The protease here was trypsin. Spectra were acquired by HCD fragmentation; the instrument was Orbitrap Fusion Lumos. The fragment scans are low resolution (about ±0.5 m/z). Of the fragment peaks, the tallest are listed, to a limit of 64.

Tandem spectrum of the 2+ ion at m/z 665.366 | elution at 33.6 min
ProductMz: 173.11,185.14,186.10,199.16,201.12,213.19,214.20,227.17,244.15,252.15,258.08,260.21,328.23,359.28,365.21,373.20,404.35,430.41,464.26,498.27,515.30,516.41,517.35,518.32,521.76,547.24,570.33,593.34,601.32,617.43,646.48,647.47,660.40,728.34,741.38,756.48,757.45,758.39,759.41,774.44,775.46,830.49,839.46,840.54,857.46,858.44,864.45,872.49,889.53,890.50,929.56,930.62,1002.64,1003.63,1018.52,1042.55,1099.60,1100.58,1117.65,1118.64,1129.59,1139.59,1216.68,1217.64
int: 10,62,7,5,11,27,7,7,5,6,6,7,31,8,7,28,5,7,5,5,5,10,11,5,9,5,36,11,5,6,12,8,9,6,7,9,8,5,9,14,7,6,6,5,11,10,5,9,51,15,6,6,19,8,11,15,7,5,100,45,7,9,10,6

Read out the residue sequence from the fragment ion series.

The neutral mass of the precursor (m/z 665.366, 2+) is 1328.717 Da.

y series | from C-terminus | start H2O + H+ (19.018):
y2 260.21: +241.19 = perhaps K/Q + L/I (order unknown)
y3 359.28: +99.07 = V
y4 430.41: +71.13 = A
y5 517.35: +86.94 = S
y6 646.48: +129.13 = E
y7 774.44: +127.96 = K/Q
y8 889.53: +115.09 = D
y9 1002.64: +113.11 = L/I
y10 1117.65: +115.01 = D
y11 1216.68: +99.03 = V
Between the last y ion and the whole peptide (MH+): 113.04 = L/I

b ladder from the N-terminus, baseline proton = 1.007:
b2 213.19: +212.18 = perhaps D + P, or L/I + V (order unknown)
b3 328.23: +115.04 = D

Putting the steps together: LVDLD(K/Q)ESAV[241.19 Da]. This is not a full sequence. Any L could be I.

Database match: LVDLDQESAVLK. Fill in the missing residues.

241.19 = LK (calculated 241.179)
Its calculated mass is 1328.719 Da, and the precursor gives 1328.717.

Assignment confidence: firm
Peak annotations: y2 at 260.21, y3 at 359.28, y4 at 430.41, y5 at 517.35, y6 at 646.48, y7 at 774.44, y8 at 889.53, y9 at 1002.64, y10 at 1117.65, y11 at 1216.68, b2 at 213.19, b3 at 328.23, y7-18 at 756.48, y10-18 at 1099.60, a2 at 185.14, a10 at 1042.55, y8-17 or a8 at 872.49, y5 iso1 at 518.32, y7 iso1 at 775.46, y8 iso1 at 890.50, y9 iso1 at 1003.63, y10 iso1 at 1118.64, y11 iso1 at 1217.64